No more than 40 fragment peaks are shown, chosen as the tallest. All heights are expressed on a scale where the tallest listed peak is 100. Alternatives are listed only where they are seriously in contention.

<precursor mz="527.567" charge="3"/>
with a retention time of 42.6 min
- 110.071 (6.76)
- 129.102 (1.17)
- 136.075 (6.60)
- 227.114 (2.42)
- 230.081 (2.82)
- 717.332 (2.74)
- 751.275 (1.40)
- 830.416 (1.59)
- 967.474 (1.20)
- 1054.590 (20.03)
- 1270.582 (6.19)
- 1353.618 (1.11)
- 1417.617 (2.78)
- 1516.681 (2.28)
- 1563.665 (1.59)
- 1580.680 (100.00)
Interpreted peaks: 110.071 (immonium H), 136.075 (immonium Y), 227.114 (y2), 717.332 (y6), 751.275 (b6), 830.416 (y7), 967.474 (y8), 1270.582 (y11), 1353.618 (y12-CH4SO), 1417.617 (y12), 1580.680 (precursor)
Proposed peptide: YM(+15.99)DTSHLFNTQHA (99%)
Mods: oxidation on M2 | Elemental formula: C68H97N19O23S | Monoisotopic mass: 1579.6725 Da | Intensity explained: 83% | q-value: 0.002 | Taxon: Homo sapiens | Order not shown by the fragments: D3-S5, F8-Q11, H12-A13

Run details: The analysed material came from Homo sapiens. Sample conditions: run type: fraction series; strain: SK-N-MC expressing HLA-A*02:01; material: cells; health: Ewing sarcoma; treatment: untreated; extract: HLA class I peptides (bb7.2 immunoprecipitation); fraction: 9. Protease: none. The mass spectrometer was Orbitrap Fusion.